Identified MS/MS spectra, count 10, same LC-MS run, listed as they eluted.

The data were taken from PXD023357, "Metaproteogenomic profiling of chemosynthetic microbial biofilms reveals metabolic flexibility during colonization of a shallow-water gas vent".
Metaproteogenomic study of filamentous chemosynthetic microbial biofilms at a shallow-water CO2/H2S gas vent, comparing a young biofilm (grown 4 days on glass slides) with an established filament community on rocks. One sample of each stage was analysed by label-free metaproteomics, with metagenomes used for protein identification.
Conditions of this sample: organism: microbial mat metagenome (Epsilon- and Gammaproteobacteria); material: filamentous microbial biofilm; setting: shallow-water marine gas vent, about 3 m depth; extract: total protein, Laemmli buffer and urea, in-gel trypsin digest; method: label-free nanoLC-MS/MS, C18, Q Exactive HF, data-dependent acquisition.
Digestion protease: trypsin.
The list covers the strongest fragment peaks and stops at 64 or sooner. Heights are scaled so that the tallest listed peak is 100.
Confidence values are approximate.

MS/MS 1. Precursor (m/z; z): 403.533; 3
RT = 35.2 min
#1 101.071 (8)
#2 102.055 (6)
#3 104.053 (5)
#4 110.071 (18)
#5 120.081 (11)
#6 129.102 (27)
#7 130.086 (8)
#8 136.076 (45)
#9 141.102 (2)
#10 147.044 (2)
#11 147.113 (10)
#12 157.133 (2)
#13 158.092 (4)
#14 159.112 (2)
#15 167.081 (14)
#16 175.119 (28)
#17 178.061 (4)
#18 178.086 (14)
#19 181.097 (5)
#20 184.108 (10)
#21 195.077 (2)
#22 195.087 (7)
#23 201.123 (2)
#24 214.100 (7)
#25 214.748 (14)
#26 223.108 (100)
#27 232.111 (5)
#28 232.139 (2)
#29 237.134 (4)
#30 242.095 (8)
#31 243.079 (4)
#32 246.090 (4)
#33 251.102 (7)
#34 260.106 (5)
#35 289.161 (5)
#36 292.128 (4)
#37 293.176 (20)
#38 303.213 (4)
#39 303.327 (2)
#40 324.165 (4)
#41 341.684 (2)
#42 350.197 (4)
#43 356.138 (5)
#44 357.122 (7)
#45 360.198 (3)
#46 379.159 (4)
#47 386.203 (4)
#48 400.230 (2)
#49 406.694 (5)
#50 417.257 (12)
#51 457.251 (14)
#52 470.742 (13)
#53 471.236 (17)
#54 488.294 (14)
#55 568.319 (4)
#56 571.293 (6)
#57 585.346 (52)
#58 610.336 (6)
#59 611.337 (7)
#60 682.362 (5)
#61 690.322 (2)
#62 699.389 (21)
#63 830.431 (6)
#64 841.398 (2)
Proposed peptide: SYQMNPANRK, very strong
What each peak is:
101.071	imm(Q)
104.053	imm(M)
129.102	y1-18
130.086	y1-17
136.076	imm(Y)
147.113	y1
223.108	a2
232.111	int(QM-28)
246.090	int(MN)
251.102	b2
260.106	int(QM)
292.128	int(YQ)
293.176	y5^2+
303.213	y2
341.684	y6-17^2+
350.197	y6^2+
379.159	b3
400.230	y3-17
417.257	y3
471.236	y8-17^2+
488.294	y4
568.319	y5-17
585.346	y5
682.362	y6-17
699.389	y6
830.431	y7

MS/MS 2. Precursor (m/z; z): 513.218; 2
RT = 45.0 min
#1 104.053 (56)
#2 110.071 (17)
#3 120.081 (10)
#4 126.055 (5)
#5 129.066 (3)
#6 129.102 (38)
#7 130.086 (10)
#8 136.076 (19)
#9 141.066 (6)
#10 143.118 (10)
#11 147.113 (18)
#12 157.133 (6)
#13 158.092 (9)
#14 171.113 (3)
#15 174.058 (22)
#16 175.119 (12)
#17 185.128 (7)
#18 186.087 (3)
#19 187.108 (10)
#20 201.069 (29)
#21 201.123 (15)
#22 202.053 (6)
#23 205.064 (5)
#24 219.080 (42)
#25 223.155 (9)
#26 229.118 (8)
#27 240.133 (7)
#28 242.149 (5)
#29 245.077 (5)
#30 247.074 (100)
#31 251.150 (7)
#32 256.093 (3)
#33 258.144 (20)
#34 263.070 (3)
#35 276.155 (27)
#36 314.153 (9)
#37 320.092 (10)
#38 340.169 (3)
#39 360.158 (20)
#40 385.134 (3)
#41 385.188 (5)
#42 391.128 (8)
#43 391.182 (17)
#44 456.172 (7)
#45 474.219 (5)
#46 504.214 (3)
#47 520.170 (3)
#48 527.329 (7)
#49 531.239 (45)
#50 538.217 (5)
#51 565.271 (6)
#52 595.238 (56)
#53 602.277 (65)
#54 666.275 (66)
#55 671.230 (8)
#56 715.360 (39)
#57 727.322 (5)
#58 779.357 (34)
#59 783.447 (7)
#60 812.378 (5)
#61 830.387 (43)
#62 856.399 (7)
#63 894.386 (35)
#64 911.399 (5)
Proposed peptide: MDLAGM(ox)DEK, very strong
What each peak is:
104.053	imm(M)
129.066	int(AG)
129.102	y1-18
130.086	y1-17
147.113	y1
157.133	int(LA-28)
185.128	int(LA)
201.123	int(DL-28)
205.064	int(GM(ox))
219.080	a2
229.118	int(DL)
242.149	int(LAG)
245.077	int(DE)
247.074	b2
258.144	y2-18
263.070	int(M(ox)D)
276.155	y2
320.092	int(GM(ox)D)
360.158	b3
391.128	int(AGM(ox)D)
391.182	y3
474.219	y4-64
504.214	precursor-18^2+
531.239	y5-64
538.217	y4
595.238	y5
602.277	y6-64
666.275	y6
715.360	y7-64
779.357	y7
830.387	y8-64
894.386	y8

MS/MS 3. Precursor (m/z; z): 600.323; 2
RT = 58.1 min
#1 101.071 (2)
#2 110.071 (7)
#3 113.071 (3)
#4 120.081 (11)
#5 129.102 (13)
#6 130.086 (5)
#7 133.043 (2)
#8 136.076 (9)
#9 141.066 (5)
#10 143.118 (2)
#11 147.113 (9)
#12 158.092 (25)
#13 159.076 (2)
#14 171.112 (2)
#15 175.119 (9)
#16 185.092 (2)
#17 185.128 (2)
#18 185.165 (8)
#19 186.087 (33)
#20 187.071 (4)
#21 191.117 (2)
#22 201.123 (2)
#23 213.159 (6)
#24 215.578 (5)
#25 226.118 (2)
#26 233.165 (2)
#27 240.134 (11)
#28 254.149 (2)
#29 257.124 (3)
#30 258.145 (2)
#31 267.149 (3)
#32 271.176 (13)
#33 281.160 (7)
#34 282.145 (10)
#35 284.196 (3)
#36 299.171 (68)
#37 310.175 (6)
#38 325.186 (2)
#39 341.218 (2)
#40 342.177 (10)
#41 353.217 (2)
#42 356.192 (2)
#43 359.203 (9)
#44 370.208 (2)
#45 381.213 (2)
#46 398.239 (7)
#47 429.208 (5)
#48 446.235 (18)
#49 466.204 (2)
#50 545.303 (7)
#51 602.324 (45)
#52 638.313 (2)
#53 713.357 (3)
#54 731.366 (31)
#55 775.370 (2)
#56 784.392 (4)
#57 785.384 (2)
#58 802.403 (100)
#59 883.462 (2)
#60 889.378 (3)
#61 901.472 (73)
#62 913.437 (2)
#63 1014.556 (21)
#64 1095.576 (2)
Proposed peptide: NALVAEGVSPSR, very strong
What each peak is:
143.118	int(VA-28)
158.092	a2
159.076	int(EG-28)
171.112	int(VA)
175.119	y1
185.092	int(SP)
185.128	int(AL)
185.165	int(LV-28)
186.087	b2
187.071	int(EG)
213.159	int(LV)
271.176	a3
281.160	b3-18
282.145	b3-17
284.196	int(ALV)
299.171	b3
342.177	y3-17
359.203	y3
381.213	b4-17
398.239	b4
429.208	y4-17
446.235	y4
545.303	y5
602.324	y6
638.313	b7-17
713.357	y7-18
731.366	y7
784.392	y8-18
785.384	y8-17
802.403	y8
883.462	y9-18
901.472	y9
1014.556	y10

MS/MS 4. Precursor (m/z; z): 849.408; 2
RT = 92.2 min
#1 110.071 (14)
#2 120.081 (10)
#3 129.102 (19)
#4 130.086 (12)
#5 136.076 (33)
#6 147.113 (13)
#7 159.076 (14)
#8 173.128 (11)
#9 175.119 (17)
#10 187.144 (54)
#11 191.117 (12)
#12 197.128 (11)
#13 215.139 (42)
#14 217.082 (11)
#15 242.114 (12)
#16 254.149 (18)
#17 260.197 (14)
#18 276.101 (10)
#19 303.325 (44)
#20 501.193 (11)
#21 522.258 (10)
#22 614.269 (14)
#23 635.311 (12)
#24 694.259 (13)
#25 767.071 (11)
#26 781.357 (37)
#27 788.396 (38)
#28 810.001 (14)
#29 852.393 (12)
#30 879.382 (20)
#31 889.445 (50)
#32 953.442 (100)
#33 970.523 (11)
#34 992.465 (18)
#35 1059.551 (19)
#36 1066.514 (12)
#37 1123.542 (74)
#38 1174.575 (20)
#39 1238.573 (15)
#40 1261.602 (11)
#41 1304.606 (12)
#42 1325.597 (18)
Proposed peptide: ITGTSDGITAMQM(ox)DIK, very strong
What each peak is:
129.102	y1-18
130.086	y1-17
147.113	y1
159.076	int(TG)
187.144	a2
197.128	b2-18
215.139	b2
254.149	b3-18
260.197	y2
276.101	int(QM(ox))
522.258	y4
781.357	y6
788.396	y7-64
852.393	y7
889.445	y8-64
953.442	y8
1059.551	y10-64
1123.542	y10
1174.575	y11-64
1238.573	y11
1261.602	y12-64
1325.597	y12

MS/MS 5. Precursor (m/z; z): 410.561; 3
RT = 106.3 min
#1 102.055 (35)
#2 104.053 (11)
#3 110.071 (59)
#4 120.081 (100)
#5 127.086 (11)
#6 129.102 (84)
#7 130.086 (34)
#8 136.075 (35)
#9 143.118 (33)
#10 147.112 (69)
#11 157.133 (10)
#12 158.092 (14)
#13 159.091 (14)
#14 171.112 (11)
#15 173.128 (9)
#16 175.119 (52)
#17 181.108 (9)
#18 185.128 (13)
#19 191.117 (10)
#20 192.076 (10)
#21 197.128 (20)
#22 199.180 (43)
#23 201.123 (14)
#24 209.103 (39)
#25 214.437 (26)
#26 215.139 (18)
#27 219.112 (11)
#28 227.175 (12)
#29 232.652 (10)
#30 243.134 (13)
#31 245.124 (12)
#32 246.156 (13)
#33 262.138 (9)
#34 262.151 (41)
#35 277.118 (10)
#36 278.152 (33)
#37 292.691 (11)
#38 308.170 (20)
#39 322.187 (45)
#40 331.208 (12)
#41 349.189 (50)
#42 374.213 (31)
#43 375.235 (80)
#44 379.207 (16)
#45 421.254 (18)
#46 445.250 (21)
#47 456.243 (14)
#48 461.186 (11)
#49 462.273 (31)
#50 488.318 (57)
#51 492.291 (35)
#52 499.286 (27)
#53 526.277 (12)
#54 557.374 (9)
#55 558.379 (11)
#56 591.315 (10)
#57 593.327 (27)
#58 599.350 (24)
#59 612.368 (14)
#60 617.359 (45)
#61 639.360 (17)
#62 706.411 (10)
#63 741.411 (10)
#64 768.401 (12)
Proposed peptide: IAHVAFEIAMK, very strong
What each peak is:
102.055	imm(E)
104.053	imm(M)
110.071	imm(H)
120.081	imm(F)
129.102	y1-18
130.086	y1-17
147.112	y1
157.133	a2
185.128	b2
278.152	y2
308.170	int(AHV)
322.187	b3
349.189	y3
379.207	int(AHVA)
421.254	b4
445.250	y4-17
462.273	y4
492.291	b5
591.315	y5
639.360	b6
768.401	b7

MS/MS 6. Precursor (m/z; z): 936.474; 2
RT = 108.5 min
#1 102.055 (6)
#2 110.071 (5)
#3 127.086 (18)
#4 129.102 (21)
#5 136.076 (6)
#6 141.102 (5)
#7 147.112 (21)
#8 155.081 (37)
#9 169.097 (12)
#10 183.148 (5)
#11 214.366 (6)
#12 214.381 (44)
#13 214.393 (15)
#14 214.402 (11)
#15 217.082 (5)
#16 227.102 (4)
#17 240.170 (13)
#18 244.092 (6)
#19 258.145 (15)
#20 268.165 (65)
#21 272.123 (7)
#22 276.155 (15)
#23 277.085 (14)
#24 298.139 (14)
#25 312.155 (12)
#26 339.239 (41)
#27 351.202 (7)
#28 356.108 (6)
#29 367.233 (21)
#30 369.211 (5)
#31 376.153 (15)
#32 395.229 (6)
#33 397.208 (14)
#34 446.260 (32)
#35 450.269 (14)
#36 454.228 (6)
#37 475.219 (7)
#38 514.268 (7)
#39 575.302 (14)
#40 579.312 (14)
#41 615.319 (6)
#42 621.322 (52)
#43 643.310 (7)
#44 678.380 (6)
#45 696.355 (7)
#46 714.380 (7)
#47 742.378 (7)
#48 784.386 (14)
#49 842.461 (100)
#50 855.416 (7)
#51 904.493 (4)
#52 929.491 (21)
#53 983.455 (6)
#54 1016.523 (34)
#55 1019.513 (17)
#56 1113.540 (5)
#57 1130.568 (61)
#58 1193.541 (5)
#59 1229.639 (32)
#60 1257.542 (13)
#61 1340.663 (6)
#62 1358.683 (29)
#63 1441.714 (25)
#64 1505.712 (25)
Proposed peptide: GPLVM(ox)EVNSSPGLEGIEK, very strong
What each peak is:
102.055	imm(E)
127.086	a2
129.102	y1-18
147.112	y1
155.081	b2
240.170	a3
258.145	y2-18
268.165	b3
272.123	int(SSP)
276.155	y2
277.085	int(M(ox)E)
339.239	a4
367.233	b4
376.153	int(VM(ox)E)
397.208	int(PGLE)
446.260	y4
450.269	b5-64
454.228	int(PGLEG)
475.219	int(VM(ox)EV)
514.268	b5
575.302	y5
579.312	b6-64
615.319	y12^2+
643.310	b6
678.380	b7-64
714.380	a7
742.378	b7
842.461	y8
929.491	y9
1016.523	y10
1113.540	y11-17
1130.568	y11
1229.639	y12
1340.663	y13-18
1358.683	y13
1441.714	y14-64
1505.712	y14

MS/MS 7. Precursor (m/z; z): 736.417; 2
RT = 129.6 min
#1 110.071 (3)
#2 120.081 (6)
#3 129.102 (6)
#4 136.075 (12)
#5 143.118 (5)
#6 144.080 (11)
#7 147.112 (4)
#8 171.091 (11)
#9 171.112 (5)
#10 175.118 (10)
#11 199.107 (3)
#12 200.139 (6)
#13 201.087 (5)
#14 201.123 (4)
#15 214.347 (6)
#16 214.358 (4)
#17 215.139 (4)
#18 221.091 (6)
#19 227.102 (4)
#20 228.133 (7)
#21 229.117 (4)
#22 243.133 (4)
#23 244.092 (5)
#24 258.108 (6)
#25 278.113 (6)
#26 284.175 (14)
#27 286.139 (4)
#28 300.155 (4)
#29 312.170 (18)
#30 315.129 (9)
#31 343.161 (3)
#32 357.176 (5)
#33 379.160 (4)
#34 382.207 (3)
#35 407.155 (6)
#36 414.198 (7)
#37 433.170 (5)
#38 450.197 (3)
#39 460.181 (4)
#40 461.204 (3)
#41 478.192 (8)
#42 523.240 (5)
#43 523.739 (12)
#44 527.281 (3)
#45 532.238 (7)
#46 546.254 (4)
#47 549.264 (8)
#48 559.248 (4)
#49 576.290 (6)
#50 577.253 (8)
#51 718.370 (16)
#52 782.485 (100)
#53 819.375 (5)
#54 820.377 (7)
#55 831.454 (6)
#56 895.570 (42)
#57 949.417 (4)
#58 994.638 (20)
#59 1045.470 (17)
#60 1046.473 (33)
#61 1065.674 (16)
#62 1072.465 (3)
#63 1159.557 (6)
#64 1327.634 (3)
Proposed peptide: YGGEAVIPGNIIIR, very strong
What each peak is:
136.075	imm(Y)
143.118	int(AV-28)
171.112	int(AV)
175.118	y1
200.139	int(NI-28)
201.087	int(EA)
221.091	b2
228.133	int(NI)
244.092	int(GGE)
258.108	int(GEA)
278.113	b3
300.155	int(EAV)
315.129	int(GGEA)
357.176	int(GEAV)
379.160	a4
382.207	int(IPGN)
407.155	b4
450.197	a5
460.181	b5-18
478.192	b5
559.248	b6-18
782.485	y7
895.570	y8
994.638	y9
1065.674	y10

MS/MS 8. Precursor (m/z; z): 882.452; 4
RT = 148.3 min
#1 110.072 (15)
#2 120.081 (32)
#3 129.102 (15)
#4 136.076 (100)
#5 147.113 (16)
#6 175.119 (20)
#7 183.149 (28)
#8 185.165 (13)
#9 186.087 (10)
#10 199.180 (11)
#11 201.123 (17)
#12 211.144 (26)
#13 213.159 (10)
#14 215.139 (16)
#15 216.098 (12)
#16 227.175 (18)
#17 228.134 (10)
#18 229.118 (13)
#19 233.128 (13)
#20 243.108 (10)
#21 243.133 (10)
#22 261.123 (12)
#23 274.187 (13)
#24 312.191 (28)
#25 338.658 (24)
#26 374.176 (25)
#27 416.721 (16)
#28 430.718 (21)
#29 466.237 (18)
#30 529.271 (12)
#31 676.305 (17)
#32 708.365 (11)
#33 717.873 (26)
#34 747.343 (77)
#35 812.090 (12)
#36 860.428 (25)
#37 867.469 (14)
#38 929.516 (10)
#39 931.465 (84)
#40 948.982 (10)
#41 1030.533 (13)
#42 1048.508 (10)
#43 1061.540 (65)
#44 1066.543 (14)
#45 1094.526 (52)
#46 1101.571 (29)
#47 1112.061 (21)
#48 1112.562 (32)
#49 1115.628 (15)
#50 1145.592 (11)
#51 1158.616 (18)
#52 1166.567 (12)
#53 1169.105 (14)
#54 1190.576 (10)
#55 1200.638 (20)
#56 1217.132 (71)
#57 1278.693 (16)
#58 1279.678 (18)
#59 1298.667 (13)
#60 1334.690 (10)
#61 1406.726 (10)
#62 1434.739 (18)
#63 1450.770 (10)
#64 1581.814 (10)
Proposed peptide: RASVDM(ox)AIAYPITPQSEVMHLVGDIYAQGHIK, strong
What each peak is:
110.072	imm(H)
129.102	y1-18
136.076	imm(Y)
147.113	y1
183.149	int(PI-28)
185.165	int(LV-28)
186.087	int(QG)
201.123	int(EV-28)
211.144	int(PI)
213.159	int(LV)
215.139	int(IT)
216.098	int(QS)
229.118	int(EV)
233.128	int(YP-28)
261.123	int(YP)
312.191	int(PIT)
338.658	b6^2+
374.176	b7^2+
430.718	b8^2+
466.237	b9^2+
529.271	b5
676.305	b6
747.343	b7
860.428	b8
867.469	b9-64
929.516	y8
931.465	b9
948.982	y17^2+
1030.533	b10-64
1061.540	y19^2+
1094.526	b10
1101.571	y10
1112.061	y20^2+
1112.562	y20^2+ 13C
1200.638	y11
1217.132	y22^2+
1298.667	y23^2+
1450.770	y13
1581.814	y14

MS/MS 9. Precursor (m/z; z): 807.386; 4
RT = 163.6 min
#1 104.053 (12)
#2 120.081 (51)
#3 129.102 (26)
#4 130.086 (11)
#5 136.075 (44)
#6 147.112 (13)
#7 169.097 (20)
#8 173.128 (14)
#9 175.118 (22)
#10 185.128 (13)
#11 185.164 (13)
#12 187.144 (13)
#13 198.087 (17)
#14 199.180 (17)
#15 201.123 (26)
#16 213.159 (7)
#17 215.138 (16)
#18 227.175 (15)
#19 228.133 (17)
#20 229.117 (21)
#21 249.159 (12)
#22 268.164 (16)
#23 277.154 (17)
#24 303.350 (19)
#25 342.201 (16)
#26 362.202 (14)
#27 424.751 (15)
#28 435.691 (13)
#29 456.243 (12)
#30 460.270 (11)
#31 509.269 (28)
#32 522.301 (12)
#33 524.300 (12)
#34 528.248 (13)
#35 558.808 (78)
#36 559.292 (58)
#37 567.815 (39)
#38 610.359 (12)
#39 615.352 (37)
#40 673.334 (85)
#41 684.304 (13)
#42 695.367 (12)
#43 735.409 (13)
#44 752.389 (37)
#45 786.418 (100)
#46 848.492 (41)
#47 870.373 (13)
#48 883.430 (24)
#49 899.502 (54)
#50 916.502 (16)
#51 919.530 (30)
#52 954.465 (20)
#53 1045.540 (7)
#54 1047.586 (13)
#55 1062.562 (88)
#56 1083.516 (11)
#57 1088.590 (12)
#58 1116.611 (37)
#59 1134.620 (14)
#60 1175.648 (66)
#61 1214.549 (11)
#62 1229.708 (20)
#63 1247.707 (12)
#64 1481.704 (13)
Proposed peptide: QTNHLEM(ox)IASENFTIPAVMEAMGSVFTNK, strong
What each peak is:
104.053	imm(M)
120.081	imm(F)
129.102	y1-18
130.086	y1-17
147.112	y1
362.202	y3
435.691	b7^2+
509.269	y4
695.367	y6
752.389	y7
870.373	b7
883.430	y8
954.465	y9
1083.516	y10
1214.549	y11
1481.704	y14

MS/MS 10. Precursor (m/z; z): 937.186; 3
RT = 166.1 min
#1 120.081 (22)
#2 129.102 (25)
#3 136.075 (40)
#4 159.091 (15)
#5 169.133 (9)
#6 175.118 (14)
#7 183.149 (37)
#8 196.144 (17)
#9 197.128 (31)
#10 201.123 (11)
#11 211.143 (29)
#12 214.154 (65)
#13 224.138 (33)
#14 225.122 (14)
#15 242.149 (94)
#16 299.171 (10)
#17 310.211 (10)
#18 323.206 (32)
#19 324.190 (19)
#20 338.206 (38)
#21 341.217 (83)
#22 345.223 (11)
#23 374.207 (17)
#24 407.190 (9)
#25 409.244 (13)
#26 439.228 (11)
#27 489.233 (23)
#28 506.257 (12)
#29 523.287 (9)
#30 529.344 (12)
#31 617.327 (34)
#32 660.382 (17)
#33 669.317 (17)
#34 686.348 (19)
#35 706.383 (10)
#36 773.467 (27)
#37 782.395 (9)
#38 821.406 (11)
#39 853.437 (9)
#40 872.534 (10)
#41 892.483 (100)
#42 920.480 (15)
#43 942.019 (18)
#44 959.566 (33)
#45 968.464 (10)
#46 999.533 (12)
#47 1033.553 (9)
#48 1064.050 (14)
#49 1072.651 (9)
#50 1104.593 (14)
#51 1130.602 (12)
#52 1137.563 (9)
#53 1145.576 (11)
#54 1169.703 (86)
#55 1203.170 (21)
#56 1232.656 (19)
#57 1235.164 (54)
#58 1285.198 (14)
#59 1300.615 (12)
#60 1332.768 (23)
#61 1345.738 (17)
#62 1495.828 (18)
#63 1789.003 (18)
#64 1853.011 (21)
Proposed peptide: QLLPVYDKPM(ox)IYYPLSVLMLAGIR, very strong
What each peak is:
136.075	imm(Y)
175.118	y1
214.154	a2
224.138	b2-18
225.122	b2-17
242.149	b2
310.211	int(LPV)
338.206	b3-17
345.223	y3
374.207	int(YPL)
407.190	int(YDK)
506.257	int(VYDK)
529.344	y5
660.382	y6
773.467	y7
872.534	y8
959.566	y9
1072.651	y10
1169.703	y11
1332.768	y12
1495.828	y13
1789.003	y16-64
1853.011	y16